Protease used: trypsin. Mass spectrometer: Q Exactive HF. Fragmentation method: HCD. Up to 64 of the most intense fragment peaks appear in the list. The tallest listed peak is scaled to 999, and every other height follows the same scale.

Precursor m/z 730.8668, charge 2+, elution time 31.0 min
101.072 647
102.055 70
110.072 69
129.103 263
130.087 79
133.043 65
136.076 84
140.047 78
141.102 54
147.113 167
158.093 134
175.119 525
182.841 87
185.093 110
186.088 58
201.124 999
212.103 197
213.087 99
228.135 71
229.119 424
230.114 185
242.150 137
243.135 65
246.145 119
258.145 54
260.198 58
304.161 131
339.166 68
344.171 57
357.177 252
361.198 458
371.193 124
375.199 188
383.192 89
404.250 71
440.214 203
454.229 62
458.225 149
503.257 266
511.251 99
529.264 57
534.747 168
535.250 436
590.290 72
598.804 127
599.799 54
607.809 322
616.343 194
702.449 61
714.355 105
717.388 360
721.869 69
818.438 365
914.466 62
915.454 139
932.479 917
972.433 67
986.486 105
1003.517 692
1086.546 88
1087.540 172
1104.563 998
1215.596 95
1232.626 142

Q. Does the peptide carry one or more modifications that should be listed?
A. Modifications to report: none.

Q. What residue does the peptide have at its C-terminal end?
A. Residue: arginine (R).

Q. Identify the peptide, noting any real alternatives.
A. DLQTANTTLQAER
Conf.: high

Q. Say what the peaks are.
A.
201.124	a2+
1104.563	y10+
932.479	y8+
1003.517	y9+
101.072	imm Q
175.119	y1+
229.119	b2+
818.438	y7+
717.388	y6+
607.809	y11-H2O++
503.257	y4+
357.177	b3+
440.214	b4-H2O+
212.103	int. QT-H2O
616.343	y5+
375.199	y3+
230.114	int. QT
1087.540	y10-NH3+
458.225	b4+
1232.626	y11+
915.454	y8-NH3+
242.150	int. LQ
158.093	y1-NH3+
304.161	y2+
986.486	y9-NH3+
511.251	b5-H2O+
1215.596	y11-NH3+
1086.546	b10+
102.055	imm E
721.869	precursor-H2O++
339.166	b3-H2O+
914.466	y8-H2O+
186.088	int. AN
529.264	b5+

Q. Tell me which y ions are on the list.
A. y1, y2, y3, y4, y5, y6, y7, y8, y9, y10 and y11.

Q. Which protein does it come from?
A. Dynactin subunit 1 (LOC116291280, A0A6P8HNU3, Actinia tenebrosa), residues 380 to 392.